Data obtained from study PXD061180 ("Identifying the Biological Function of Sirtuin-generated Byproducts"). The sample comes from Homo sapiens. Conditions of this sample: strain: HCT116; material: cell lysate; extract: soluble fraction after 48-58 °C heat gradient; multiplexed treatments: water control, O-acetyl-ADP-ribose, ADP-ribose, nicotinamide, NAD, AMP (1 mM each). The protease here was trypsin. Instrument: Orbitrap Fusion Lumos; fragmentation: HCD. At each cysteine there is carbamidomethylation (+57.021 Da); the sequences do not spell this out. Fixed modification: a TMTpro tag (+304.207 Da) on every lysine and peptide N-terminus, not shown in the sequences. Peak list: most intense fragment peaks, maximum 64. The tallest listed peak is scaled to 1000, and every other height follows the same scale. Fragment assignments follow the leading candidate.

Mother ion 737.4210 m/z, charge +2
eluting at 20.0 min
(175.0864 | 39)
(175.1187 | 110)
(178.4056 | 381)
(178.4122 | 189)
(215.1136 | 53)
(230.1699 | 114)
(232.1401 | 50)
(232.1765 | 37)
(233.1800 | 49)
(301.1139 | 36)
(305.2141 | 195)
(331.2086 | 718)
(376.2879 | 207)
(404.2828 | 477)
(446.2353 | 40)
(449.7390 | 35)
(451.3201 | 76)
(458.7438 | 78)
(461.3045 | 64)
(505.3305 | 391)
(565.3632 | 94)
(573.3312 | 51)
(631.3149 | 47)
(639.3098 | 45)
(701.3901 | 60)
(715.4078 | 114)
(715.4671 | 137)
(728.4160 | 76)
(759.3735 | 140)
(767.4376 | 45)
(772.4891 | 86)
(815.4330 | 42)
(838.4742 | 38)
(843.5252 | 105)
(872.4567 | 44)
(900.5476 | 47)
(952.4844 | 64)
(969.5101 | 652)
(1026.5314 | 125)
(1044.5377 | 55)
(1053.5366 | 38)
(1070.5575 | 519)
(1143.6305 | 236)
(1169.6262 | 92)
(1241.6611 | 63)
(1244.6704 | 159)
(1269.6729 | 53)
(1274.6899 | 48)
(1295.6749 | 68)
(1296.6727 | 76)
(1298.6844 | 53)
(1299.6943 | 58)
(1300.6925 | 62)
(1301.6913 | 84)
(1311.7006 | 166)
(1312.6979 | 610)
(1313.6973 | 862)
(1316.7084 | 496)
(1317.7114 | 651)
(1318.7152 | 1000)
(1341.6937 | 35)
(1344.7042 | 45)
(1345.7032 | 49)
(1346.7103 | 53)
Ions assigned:
175.1187	y1
232.1401	y2
331.2086	y3
446.2353	y4
631.3149	y6
759.3735	y8
872.4567	y9
969.5101	y10
1070.5575	y11
404.2828	b1
505.3305	b2
715.4671	b4
772.4891	b5
843.5252	b6
900.5476	b7
1143.6305	b9
215.1136	y2-NH3
952.4844	y10-NH3
1053.5366	y11-NH3
376.2879	a1
728.4160	prec-H2O++
301.1139	int GQD
305.2141	intact tag
Putative peptide: VTPLGAGQDVGR
ID confidence: secure, 99%
PTMs: only the fixed ones; Molecular formula: C57[13C]7H109N17[15N]2O20; Calculated mass: 1472.8272 Da; Precursor mass error: +0.2 ppm; Matched intensity: 41%; Backbone bonds with an ion: 11 of 11; Protein match: Integrator complex subunit 11 (INTS11, Q5TA45); Position in protein: 6-17; Protein's organism: Homo sapiens; Observed mass: 1472.827 Da; Order not shown by the fragments: none